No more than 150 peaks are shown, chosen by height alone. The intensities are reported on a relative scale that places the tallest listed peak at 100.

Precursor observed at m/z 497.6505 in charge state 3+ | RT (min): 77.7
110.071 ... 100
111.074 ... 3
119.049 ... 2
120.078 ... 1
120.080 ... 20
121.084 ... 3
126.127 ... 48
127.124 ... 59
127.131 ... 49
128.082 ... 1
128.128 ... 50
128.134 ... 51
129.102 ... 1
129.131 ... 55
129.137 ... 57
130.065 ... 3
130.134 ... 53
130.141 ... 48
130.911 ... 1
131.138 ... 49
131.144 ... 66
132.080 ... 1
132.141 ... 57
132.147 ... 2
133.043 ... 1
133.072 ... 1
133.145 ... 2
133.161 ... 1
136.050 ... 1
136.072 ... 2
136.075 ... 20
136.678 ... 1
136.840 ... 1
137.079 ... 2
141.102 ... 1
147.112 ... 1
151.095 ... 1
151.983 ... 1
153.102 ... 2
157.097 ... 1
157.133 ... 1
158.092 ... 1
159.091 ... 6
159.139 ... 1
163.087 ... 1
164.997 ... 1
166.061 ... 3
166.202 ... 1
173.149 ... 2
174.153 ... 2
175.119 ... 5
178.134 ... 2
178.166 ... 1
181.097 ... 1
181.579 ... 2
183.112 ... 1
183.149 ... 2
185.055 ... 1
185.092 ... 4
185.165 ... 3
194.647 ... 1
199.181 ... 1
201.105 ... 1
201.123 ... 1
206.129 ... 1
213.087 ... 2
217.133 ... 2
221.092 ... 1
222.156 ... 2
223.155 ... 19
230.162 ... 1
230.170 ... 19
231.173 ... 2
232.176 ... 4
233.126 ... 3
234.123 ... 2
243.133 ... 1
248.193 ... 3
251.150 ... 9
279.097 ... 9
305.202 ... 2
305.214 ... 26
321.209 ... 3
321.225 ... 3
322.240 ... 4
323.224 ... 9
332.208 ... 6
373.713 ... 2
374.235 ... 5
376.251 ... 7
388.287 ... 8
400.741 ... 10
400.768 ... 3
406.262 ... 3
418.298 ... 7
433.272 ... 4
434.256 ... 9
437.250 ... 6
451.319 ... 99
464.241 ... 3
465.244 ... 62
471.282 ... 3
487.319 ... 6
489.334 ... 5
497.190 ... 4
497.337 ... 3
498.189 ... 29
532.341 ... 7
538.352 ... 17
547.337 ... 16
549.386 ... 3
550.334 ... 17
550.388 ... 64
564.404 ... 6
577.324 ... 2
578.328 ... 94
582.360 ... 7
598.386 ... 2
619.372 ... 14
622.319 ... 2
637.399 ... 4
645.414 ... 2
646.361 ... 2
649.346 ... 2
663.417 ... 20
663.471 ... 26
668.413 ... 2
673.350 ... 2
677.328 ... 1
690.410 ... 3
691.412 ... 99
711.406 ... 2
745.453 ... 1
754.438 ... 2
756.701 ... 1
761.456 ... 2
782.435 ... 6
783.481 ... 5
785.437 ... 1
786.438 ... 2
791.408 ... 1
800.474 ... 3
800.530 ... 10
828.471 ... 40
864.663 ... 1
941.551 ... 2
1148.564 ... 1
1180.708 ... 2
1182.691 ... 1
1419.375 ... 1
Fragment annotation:
- y1+, 451.319
- y2+, 550.388
- y3+, 663.471
- y4+, 800.530
- y4++, 400.768
- b1+, 465.244
- b2+, 578.328
- b3+, 691.412
- b4+, 828.471
- b5+, 941.551
- b5++, 471.282
- a1+, 437.250
- a2+, 550.334
- a3+, 663.417
- a4+, 800.474
- int. IH-CO, 223.155
- int. IH, 251.150
- imm. H, 110.071
- imm. C(cam), 133.043
- tag ion, 305.214
- reporter, 126.127
- reporter, 127.124
- reporter, 127.131
- reporter, 128.128
- reporter, 128.134
- reporter, 129.131
- reporter, 129.137
- reporter, 130.134
- reporter, 130.141
- reporter, 131.138
- reporter, 131.144
- reporter, 132.141
- reporter, 132.147
- reporter, 133.145
- imm. H M+1, 111.074
Leading candidate: (+304.21)-C(+57.02)LIHIVK(+304.21)
Conf.: high, 99%
Modified residues: a TMTpro tag on the N-terminus, carbamidomethylation on C1 and a TMTpro tag on K7 | Molecular formula: C56[13C]14H121N13[15N]4O15S | Mass error: -0.2 ppm | Bonds covered: 6 of 6 | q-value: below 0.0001 | Source protein: RRP12-like protein (Rrp12, Q6P5B0) | Protein positions: 840-846 | Precursor neutral mass: 1489.930 Da

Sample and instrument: The sample was obtained from Mus musculus. Experimental condition: material: chondrocytes; extract: total protein (unenriched); fraction: 09. Protease: trypsin. The measurements were made on Orbitrap Fusion Lumos.